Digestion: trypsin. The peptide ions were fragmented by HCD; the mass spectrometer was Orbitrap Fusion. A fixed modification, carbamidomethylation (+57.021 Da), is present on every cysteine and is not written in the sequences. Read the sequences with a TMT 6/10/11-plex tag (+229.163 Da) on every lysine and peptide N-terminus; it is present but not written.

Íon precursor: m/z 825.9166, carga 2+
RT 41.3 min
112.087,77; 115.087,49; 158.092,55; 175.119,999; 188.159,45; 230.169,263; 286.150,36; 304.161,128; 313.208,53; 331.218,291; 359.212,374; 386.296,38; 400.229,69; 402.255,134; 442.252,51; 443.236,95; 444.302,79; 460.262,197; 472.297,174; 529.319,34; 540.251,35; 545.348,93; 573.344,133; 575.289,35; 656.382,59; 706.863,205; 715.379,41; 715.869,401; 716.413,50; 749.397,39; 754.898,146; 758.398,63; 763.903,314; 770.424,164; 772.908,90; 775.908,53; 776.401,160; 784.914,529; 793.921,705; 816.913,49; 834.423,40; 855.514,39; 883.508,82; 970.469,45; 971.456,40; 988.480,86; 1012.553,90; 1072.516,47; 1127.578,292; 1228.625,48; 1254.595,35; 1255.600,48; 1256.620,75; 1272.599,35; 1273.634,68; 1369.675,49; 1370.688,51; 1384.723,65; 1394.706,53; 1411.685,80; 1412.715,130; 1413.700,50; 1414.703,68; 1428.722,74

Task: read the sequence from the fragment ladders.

The uncharged mass of the precursor at m/z 825.9166 (2+) is 1649.819 Da.

y ladder, starting at 19.018 for water plus a proton, read from the C-terminus:
y1 175.119: +156.101 = R
y2 331.218: +156.099 = R
y3 460.262: +129.044 = E
y4 575.289: +115.027 = D
Subtract the last y ion from the whole peptide (MH+): 1075.54 = a gap, not read here

From a start of one proton (1.007), the b ions read from the N-terminal end:
b1 359.212: +358.205 = E with the terminal +229.16
b2 472.297: +113.085 = L/I
b3 573.344: +101.047 = T
b5 834.423: +261.079 = maybe C(+57.02) + T, or M(+15.99) + N; order not shown

b 834.423 plus y 575.289 differs from the neutral mass plus two protons by 242.12 = maybe E + L/I, or N + Q; order not shown

Together the steps give ELT[261.079 Da][242.12 Da]DERR, with each open stretch written as its mass. Leu and Ile weigh the same, so both are written L.

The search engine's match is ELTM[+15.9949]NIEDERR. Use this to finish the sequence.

The gap of 261.079 is M[+15.9949]N, calculated 261.078.
The gap of 242.12 is IE, calculated 242.127.
Peptide mass: 1649.825 Da (calculated).

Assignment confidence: 0.99
Fragment matches: 175.12 (y1) | 331.22 (y2) | 460.26 (y3) | 575.29 (y4) | 359.21 (b1) | 472.30 (b2) | 573.34 (b3) | 834.42 (b5) | 158.09 (y1-NH3) | 313.21 (y2-H2O) | 442.25 (y3-H2O) | 443.24 (y3-NH3) | 1228.63 (y10-CH4SO) | 656.38 (b4-CH4SO) | 770.42 (b5-CH4SO) | 883.51 (b6-CH4SO) | 1012.55 (b7-CH4SO) | 1127.58 (b8-CH4SO) | 1256.62 (b9-CH4SO) | 1412.72 (b10-CH4SO) | 444.30 (a2) | 545.35 (a3) | 793.92 (parent-CH4SO++) | 816.91 (parent-H2O++) | 112.09 (imm R-NH3) | 230.17 (intact tag)